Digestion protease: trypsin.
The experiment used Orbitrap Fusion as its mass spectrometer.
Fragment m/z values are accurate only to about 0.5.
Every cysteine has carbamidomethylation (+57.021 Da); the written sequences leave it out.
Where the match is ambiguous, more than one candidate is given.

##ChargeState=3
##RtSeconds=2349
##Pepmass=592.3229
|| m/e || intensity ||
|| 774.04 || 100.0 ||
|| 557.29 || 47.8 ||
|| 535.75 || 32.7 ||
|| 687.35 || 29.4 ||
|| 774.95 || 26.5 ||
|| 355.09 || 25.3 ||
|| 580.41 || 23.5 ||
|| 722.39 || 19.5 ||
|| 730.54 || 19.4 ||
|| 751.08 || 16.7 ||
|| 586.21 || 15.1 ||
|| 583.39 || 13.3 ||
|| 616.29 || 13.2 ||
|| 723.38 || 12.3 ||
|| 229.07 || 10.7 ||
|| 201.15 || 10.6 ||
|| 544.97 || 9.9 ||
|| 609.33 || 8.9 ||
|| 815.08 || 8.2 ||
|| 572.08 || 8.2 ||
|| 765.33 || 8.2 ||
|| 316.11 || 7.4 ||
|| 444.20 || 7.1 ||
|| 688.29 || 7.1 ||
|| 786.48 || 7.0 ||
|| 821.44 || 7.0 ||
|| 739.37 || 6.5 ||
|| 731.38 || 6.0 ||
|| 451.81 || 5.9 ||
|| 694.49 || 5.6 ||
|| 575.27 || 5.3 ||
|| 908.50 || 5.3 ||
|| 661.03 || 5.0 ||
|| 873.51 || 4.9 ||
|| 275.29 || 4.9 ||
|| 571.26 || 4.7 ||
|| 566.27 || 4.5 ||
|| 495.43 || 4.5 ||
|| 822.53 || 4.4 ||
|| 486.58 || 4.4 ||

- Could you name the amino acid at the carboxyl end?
  It is lysine (K).

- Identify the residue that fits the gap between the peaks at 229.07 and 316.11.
  Taking the difference yields 87.04, in agreement with serine (S), residue mass 87.03.

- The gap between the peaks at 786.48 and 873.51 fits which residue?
  The residue matching the gap of 87.03 is serine (S), residue mass 87.03.

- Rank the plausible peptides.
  {"DISPLNVYSVADILQK": "99%"}

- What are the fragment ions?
  616.29 (y5); 687.35 (y6); 786.48 (y7); 873.51 (y8); 730.54 (y13++); 774.04 (y14++); 229.07 (b2); 316.11 (b3); 739.37 (b7); 451.81 (b8++); 495.43 (b9++); 544.97 (b10++); 580.41 (b11++); 694.49 (b13++); 751.08 (b14++); 815.08 (b15++); 821.44 (y15-H2O++); 535.75 (b10-H2O++); 571.26 (b11-H2O++); 201.15 (a2); 722.39 (b7-NH3 or y13-NH3++); 765.33 (y14-NH3++ or y14-H2O++); 688.29 (y6 isotope)

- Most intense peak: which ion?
  m/z 774.04: y14++, the last 14 residues (SPLNVYSVADILQK), charge 2+.